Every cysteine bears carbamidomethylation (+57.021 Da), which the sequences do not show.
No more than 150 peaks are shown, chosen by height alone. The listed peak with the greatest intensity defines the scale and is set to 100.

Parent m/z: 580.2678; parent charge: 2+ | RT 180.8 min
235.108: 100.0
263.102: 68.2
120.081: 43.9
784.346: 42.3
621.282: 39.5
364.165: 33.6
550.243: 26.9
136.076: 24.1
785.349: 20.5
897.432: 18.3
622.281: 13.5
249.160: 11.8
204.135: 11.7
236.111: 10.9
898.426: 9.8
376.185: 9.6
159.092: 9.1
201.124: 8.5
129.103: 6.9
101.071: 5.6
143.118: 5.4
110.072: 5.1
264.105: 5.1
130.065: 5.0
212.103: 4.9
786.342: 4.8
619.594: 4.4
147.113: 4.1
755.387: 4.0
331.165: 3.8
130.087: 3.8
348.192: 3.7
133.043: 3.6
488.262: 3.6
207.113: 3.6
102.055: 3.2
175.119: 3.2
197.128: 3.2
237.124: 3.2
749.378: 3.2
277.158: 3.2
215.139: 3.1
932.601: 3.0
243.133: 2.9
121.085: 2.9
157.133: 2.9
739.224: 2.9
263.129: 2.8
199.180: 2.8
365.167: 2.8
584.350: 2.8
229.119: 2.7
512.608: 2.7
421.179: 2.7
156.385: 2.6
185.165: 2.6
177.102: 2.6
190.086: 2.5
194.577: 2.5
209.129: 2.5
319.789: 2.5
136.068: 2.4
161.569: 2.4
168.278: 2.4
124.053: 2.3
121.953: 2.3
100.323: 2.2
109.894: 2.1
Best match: N[Deamidated]FLYAWCGK 99%
Elemental formula: C55H74N12O14S
Calculated monoisotopic mass: 1158.5168 Da
Share of listed intensity explained: 75%
Residues whose order the peaks leave open: N1-F2
Ions assigned: 235.11 (a2), 263.10 (b2), 120.08 (imm(F)), 784.35 (y6), 621.28 (y5), 364.17 (y3), 550.24 (y4), 136.08 (imm(Y)), 785.35 (y6 iso1), 897.43 (y7), 622.28 (y5 iso1), 204.14 (y2), 236.11 (a2 iso1), 376.19 (b3), 159.09 (imm(W)), 129.10 (y1-H2O), 264.11 (b2 iso1), 147.11 (y1), 130.09 (y1-NH3), 348.19 (a3), 133.04 (imm(C(cam))), 121.09 (imm(F) iso1), 365.17 (y3 iso1)

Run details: The sample originates from Homo sapiens. Recorded for this sample: material: formalin-fixed paraffin-embedded tumor tissue; clinical group: diffuse large B-cell lymphoma; mixed: patient tumor and super-SILAC cell line standard; extract: tryptic peptides, strong anion exchange fractionation. Proteins were cut into peptides with trypsin. Fragmented using HCD.